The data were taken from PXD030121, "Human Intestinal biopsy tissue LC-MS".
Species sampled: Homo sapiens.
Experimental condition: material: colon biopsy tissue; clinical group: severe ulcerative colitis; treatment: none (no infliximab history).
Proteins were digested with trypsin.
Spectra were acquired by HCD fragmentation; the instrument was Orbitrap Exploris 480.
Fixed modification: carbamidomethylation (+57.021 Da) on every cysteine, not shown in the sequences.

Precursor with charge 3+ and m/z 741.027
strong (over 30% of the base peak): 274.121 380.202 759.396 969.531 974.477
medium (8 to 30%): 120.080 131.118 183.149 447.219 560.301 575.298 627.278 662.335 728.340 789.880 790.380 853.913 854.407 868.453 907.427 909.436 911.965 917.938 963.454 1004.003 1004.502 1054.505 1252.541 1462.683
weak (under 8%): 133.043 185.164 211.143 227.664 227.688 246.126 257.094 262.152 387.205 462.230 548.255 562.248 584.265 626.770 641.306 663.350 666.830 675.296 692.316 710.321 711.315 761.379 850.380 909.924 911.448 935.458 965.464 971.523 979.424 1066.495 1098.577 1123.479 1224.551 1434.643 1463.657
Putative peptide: unassigned